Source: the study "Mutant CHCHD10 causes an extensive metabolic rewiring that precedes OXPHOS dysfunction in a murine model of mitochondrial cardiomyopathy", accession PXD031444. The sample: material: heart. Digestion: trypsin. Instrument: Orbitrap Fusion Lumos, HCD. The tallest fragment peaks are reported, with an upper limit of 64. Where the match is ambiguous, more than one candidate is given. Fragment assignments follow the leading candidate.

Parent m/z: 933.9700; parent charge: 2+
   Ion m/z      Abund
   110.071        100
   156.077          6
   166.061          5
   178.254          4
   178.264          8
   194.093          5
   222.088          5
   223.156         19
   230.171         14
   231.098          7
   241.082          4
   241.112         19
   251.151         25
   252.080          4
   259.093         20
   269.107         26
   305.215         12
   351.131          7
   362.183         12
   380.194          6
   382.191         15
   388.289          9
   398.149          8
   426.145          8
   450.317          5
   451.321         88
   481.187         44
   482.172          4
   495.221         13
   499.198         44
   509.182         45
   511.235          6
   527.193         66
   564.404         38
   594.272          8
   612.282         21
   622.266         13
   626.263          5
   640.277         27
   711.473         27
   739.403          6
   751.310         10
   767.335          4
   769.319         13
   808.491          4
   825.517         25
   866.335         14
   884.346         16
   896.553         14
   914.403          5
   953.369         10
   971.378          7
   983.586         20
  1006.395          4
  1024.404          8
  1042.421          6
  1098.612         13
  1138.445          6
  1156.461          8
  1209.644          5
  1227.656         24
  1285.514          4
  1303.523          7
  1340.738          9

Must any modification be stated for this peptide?
Yes. Present: a TMTpro tag on K13.

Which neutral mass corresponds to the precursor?
First m/z − 1.00728, then × 2: 1865.925 Da.

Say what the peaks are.
* 451.321 = y1 +K(tmtpro)
* 564.404 = y2 +I
* 711.473 = y3 +F
* 825.517 = y4 +N
* 896.553 = y5 +A
* 983.586 = y6 +S
* 1098.612 = y7 +D
* 1227.656 = y8 +E
* 1340.738 = y9 +L
* 739.403 = y10++ +H
* 259.093 = b2 +EE
* 527.193 = b4 +MH
* 640.277 = b5 +L
* 769.319 = b6 +E
* 884.346 = b7 +D
* 971.378 = b8 +S
* 1042.421 = b9 +A
* 1156.461 = b10 +N
* 1303.523 = b11 +F
* 808.491 = y4-NH3
* 1209.644 = y8-H2O
* 241.082 = b2-H2O
* 509.182 = b4-H2O
* 622.266 = b5-H2O
* 751.310 = b6-H2O
* 866.335 = b7-H2O
* 953.369 = b8-H2O
* 1024.404 = b9-H2O
* 1138.445 = b10-H2O
* 1285.514 = b11-H2O
* 231.098 = a2
* 499.198 = a4
* 612.282 = a5
* 223.156 = int. HL-CO
* 241.112 = int. MH-CO
* 251.151 = int. HL
* 269.107 = int. MH
* 362.183 = int. HLE-H2O
* 380.194 = int. HLE
* 382.191 = int. MHL
* 398.149 = int. EMH
* 495.221 = int. HLED
* 511.235 = int. EMHL
* 110.071 = immonium H
* 305.215 = intact tag

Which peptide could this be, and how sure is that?
EEMHLEDSANFIK(tmtpro)
Estimated confidence: 99%

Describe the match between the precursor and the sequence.
The m/z calculates to 933.9650, so the error is +5.4 ppm.

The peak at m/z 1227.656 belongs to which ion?
Peak at m/z 1227.656, assigned y8: the last 8 residues (EDSANFIK), charge 1+.

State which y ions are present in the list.
y1, y2, y3, y4, y5, y6, y7, y8, y9 and y10.